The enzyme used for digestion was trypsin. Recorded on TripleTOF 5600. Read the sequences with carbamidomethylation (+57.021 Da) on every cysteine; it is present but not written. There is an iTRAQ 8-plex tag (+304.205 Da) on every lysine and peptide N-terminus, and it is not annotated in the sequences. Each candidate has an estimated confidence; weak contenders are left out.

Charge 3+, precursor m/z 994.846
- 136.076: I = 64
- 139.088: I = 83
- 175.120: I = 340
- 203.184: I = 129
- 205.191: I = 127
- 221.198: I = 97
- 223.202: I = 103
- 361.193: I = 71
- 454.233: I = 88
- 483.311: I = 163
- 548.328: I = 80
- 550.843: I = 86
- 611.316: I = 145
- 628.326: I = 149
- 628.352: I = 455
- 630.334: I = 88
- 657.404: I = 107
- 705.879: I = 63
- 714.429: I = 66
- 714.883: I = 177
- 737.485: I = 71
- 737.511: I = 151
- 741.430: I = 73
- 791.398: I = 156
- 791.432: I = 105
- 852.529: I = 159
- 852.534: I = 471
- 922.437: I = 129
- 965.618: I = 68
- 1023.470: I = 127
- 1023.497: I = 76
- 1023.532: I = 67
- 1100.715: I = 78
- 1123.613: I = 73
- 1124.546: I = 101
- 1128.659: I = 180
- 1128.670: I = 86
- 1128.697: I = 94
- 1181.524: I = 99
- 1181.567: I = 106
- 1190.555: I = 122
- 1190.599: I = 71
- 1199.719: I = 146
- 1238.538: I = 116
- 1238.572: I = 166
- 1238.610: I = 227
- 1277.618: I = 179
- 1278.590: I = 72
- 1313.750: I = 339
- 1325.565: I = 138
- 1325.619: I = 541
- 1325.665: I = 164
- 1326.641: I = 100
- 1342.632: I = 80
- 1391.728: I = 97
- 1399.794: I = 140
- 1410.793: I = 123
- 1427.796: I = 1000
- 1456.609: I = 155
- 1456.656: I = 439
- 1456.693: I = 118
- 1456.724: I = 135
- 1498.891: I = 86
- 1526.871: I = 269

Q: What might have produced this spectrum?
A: KDLYANNVMSGGTTMYPGIADR
Confidence: 99%

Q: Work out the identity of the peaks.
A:
y1	175.120
y6	628.352
y7	791.398
y8	922.437
y9	1023.497
y10	1124.546
y11	1181.567
y12	1238.572
y13	1325.619
y14	1456.656
b1	737.511
b2	852.534
b3	965.618
b3²⁺	483.311
b4	1128.697
b5	1199.719
b6	1313.750
b7	1427.796
b8	1526.871
y6-NH3	611.316
b7-NH3	1410.793
imm Y	136.076

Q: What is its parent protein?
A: Actin alpha 1, skeletal muscle (ACTA1, A0ABI7Y1F8), residues 293 to 314.

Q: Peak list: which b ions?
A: b1, b2, b3, b4, b5, b6, b7 and b8.

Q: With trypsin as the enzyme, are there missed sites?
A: Missed after K1; count 1.

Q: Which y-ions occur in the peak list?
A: y1, y6, y7, y8, y9, y10, y11, y12, y13 and y14.